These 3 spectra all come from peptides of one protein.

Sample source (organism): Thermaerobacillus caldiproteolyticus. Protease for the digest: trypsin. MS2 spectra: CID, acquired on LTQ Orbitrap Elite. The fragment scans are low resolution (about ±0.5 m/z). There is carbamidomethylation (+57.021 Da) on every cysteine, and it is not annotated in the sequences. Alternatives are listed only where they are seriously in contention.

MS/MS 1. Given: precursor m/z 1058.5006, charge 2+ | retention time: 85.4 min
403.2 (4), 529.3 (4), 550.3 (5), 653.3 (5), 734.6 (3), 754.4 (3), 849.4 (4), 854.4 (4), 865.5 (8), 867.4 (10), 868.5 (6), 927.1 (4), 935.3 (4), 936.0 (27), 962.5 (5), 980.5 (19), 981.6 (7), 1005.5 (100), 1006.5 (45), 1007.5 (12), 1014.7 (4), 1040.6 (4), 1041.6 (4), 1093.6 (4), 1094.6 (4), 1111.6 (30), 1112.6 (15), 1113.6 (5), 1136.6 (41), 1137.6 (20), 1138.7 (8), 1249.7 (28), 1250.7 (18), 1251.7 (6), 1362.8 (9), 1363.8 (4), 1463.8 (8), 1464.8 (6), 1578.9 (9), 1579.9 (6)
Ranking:
1. MDYKDTLLMPQTEFPMR 0.99
What each peak is:
| m/z | ion |
|---|---|
| 403.2 | y_3 |
| 550.3 | y_4 |
| 1005.5 | y_8 |
| 1136.6 | y_9 |
| 1249.7 | y_10 |
| 1362.8 | y_11 |
| 1463.8 | y_12 |
| 1578.9 | y_13 |
| 936.0 | y_15(2+) |
| 653.3 | b_5 |
| 754.4 | b_6 |
| 867.4 | b_7 |
| 980.5 | b_8 |
| 1111.6 | b_9 |
| 849.4 | b_7-H2O |
| 962.5 | b_8-H2O |
| 1093.6 | b_9-H2O |
| 868.5 | b_7 isotope |
| 981.6 | b_8 isotope |
| 1006.5 | y_8 isotope |
| 1112.6 | b_9 isotope |
| 1137.6 | y_9 isotope |
| 1250.7 | y_10 isotope |
| 1363.8 | y_11 isotope |
| 1464.8 | y_12 isotope |
| 1579.9 | y_13 isotope |

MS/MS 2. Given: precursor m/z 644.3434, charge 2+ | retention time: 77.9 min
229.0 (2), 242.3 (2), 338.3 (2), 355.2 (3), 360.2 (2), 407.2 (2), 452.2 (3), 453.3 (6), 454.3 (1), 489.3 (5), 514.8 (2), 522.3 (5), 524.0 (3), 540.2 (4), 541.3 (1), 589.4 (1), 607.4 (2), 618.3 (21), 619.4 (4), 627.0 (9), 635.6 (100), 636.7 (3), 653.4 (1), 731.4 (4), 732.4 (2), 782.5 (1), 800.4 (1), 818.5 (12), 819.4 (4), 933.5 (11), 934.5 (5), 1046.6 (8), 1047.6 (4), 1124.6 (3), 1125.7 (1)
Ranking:
1. QLLDSIEENVK 0.99
What each peak is:
| m/z | ion |
|---|---|
| 360.2 | y_3 |
| 489.3 | y_4 |
| 618.3 | y_5 |
| 731.4 | y_6 |
| 818.5 | y_7 |
| 933.5 | y_8 |
| 1046.6 | y_9 |
| 524.0 | y_9(2+) |
| 242.3 | b_2 |
| 355.2 | b_3 |
| 800.4 | y_7-H2O |
| 338.3 | b_3-NH3 |
| 452.2 | b_4-H2O |
| 453.3 | b_4-NH3 |
| 540.2 | b_5-NH3 |
| 653.4 | b_6-NH3 |
| 782.5 | b_7-NH3 |
| 1124.6 | b_10-NH3 |
| 635.6 | p-H2O(2+) |
| 454.3 | b_4-NH3 isotope |
| 541.3 | b_5-NH3 isotope |
| 619.4 | y_5 isotope |
| 732.4 | y_6 isotope |
| 819.4 | y_7 isotope |
| 934.5 | y_8 isotope |
| 1047.6 | y_9 isotope |
| 1125.7 | b_10-NH3 isotope |

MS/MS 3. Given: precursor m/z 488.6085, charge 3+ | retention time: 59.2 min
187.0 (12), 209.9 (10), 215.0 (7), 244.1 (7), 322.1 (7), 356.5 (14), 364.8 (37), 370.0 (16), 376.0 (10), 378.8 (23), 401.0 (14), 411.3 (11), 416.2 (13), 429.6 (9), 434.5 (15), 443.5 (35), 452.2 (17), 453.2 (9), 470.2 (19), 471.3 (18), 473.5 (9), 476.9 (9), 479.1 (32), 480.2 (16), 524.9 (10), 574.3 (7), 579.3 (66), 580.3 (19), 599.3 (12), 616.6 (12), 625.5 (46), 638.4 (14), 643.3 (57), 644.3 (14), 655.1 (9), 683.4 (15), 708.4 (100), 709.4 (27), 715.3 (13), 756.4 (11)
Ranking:
1. TIKGNELEYVVAK 0.99
What each peak is:
| m/z | ion |
|---|---|
| 416.2 | y_4 |
| 579.3 | y_5 |
| 708.4 | y_6 |
| 411.3 | y_7(2+) |
| 625.5 | y_11(2+) |
| 215.0 | b_2 |
| 643.3 | b_6 |
| 322.1 | b_6(2+) |
| 756.4 | b_7 |
| 378.8 | b_7(2+) |
| 443.5 | b_8(2+) |
| 524.9 | b_9(2+) |
| 574.3 | b_10(2+) |
| 580.3 | y_5 isotope |
| 644.3 | b_6 isotope |
| 709.4 | y_6 isotope |

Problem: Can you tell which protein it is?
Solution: Isoleucine--tRNA ligase (ileS, A0A7V9Z528).

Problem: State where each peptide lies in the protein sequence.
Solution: MDYKDTLLMPQTEFPMR (1-17), TIKGNELEYVVAK (286-298), QLLDSIEENVK (842-852).

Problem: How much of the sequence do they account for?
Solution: Of the 924 residues in the protein, the peptides cover 41, or 4%.